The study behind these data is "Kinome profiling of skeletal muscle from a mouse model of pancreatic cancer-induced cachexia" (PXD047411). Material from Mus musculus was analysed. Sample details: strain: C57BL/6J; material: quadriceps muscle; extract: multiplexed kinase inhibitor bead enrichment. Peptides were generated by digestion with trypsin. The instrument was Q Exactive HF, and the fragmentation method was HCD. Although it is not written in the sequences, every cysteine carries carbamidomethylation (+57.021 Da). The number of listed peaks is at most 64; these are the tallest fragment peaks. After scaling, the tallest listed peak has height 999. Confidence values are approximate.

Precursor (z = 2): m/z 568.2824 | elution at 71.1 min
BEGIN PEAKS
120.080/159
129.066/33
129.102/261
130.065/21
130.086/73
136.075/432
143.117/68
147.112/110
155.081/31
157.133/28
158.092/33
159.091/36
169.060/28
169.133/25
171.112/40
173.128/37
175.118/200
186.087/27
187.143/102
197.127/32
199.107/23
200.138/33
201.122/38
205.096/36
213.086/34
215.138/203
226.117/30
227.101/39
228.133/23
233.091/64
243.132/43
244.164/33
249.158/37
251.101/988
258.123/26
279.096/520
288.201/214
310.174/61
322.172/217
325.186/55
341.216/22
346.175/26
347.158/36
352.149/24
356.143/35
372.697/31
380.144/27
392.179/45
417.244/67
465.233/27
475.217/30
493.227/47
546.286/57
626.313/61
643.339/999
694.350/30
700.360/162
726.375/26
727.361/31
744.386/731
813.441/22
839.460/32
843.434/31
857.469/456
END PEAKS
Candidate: N[Deamidated]YITPEELR
Reliability: 0.98
Bonds covered: 7 of 8
From protein: Alpha-actinin-3 (Actn3, O88990)
Location: 849-857
Organism: Mus musculus
Measured neutral mass: 1134.550 Da
Assigned peaks:
y5	643.339
a2	251.101
y6	744.386
b2	279.096
y7	857.469
immonium Y	136.075
y5^2	322.172
y2	288.201
internal IT	215.138
y1	175.118
internal IT-28	187.143
y3	417.244
y5-17	626.313
y4	546.286
b4	493.227
b3	392.179
internal EL	243.132
internal TP-28	171.112
internal PE	227.101
internal PEE	356.143
y1-17	158.092
y7-18	839.460
internal IT-18	197.127
y6^2	372.697
y6-17	727.361
b4-18	475.217
a4	465.233
y6-18	726.375
internal TP	199.107